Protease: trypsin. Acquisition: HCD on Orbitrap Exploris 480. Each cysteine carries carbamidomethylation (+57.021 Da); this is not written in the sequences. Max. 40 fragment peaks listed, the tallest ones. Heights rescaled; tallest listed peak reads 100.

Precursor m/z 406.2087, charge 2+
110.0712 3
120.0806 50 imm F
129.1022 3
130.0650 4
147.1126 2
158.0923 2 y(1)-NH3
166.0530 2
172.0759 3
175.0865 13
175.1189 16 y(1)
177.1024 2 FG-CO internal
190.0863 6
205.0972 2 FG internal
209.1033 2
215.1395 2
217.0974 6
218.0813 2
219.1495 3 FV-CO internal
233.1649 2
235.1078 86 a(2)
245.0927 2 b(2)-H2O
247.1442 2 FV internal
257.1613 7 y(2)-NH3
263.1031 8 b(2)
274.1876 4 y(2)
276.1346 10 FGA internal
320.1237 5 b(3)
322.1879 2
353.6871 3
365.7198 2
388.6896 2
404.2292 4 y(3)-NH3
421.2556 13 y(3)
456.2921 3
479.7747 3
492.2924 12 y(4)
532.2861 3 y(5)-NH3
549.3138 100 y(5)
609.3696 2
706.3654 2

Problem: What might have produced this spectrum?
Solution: DFGAFVR
ID confidence: very high

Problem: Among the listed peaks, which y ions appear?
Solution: y1, y2, y3, y4 and y5.

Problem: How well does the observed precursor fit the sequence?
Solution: +0.5 ppm, based on a calculated m/z of 406.2085.